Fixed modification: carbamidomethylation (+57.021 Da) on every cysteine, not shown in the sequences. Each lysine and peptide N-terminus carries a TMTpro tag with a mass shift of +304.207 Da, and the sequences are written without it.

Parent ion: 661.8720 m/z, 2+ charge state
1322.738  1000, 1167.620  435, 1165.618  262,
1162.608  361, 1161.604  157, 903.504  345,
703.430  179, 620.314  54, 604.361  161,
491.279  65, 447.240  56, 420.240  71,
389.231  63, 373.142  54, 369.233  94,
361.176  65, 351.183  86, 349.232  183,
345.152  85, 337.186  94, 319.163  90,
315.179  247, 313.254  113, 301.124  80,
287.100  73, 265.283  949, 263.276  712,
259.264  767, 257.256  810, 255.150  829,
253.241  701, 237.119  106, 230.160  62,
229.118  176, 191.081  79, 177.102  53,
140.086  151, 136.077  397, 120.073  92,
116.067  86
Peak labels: y5 = 620.31, y8 +AIV = 903.50, b1 +D = 420.24, b2 +A = 491.28, b3 +I = 604.36, b4 +V = 703.43, precursor = 1322.74, immonium Y = 136.08
Peptide call: DAIVYGQPR - very high, 99%
Calculated monoisotopic mass: 1321.7315 Da
Matched intensity: 22%
Backbone bonds with an ion: 4 of 8
Neutral mass: 1321.729 Da
Order not shown by the fragments: Y5-R9

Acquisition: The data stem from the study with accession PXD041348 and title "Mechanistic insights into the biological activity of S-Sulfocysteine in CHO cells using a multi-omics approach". Species sampled: Cricetulus griseus. Sample conditions: run type: fraction series; strain: CHO-K1 GS; material: cells; extract: tryptic peptides, high pH reversed-phase fraction; fraction: fraction 2. Proteolysis was carried out with trypsin. The instrument in this experiment was timsTOF Pro.